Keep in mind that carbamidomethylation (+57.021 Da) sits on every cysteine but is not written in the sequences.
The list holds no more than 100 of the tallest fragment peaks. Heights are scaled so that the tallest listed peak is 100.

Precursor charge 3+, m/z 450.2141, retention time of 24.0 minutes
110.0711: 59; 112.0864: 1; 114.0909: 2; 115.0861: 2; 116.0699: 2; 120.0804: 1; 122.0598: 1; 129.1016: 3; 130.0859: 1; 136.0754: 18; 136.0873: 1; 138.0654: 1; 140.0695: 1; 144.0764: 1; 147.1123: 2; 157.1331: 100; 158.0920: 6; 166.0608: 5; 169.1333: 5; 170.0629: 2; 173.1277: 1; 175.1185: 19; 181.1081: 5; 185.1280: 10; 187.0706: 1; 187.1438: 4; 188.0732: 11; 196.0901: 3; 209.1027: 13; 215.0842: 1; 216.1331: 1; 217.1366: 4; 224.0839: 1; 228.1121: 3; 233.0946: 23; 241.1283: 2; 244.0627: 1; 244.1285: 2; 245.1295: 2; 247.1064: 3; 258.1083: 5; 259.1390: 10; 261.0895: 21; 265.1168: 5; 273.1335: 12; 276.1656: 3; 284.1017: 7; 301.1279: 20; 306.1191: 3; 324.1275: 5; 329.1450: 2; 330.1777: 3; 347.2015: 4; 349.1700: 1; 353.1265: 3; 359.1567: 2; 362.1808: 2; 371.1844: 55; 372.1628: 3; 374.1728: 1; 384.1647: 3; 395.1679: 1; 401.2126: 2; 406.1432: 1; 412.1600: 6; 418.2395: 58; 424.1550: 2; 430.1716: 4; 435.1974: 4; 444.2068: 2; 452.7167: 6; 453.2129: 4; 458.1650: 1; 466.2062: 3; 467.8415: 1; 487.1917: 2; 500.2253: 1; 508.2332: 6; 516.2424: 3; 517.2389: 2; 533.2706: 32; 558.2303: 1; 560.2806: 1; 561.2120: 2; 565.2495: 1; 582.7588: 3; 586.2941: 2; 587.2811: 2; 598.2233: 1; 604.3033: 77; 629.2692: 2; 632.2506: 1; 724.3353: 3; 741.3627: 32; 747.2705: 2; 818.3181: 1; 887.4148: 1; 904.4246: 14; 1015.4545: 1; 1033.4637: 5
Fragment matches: 110.0711 = imm H, 112.0864 = imm R-NH3, 136.0754 = imm Y, 157.1331 = a2, 158.0920 = y1-NH3, 175.1185 = y1, 181.1081 = internal-HA-CO, 185.1280 = b2, 187.0706 = internal-AD, 209.1027 = internal-HA, 217.1366 = internal-IM-CO, 233.0946 = internal-ME-CO, 244.1285 = internal-AAT, 245.1295 = internal-IM, 258.1083 = internal-ADA, 259.1390 = y2-NH3, 261.0895 = internal-ME, 273.1335 = internal-YH-CO, 276.1656 = y2, 301.1279 = internal-YH, 324.1275 = internal-HAD, 329.1450 = internal-ADAA, 330.1777 = y3-NH3, 347.2015 = y3, 359.1567 = internal-DAAT, 362.1808 = y7-H2O++, 371.1844 = y7++, 372.1628 = internal-YHA, 374.1728 = internal-IME, 395.1679 = internal-HADA, 401.2126 = y4-NH3, 406.1432 = internal-MEY-H2O, 412.1600 = internal-EYH-H2O, 418.2395 = y4, 424.1550 = internal-MEY, 430.1716 = internal-EYH, 444.2068 = precursor-H2O+++, 452.7167 = y8++, 466.2062 = b8++, 487.1917 = internal-YHAD, 508.2332 = y9-H2O++, 516.2424 = y5-NH3, 517.2389 = y9++, 533.2706 = y5, 561.2120 = internal-MEYH, 582.7588 = y10++, 586.2941 = y6-H2O, 587.2811 = y6-NH3, 604.3033 = y6, 724.3353 = y7-NH3, 741.3627 = y7, 904.4246 = y8, 1015.4545 = y9-H2O, 1033.4637 = y9
Hits: {"AIMEYHADAATR": "99%"}
Chemical formula: C57H89N17O19S; Calculated monoisotopic mass: 1347.6241 Da; Precursor mass error: -2.7 ppm; Bond coverage: 10 of 11

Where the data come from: The sample: run type: standard. The experiment used HCD for fragmentation. Source: synthetic peptides.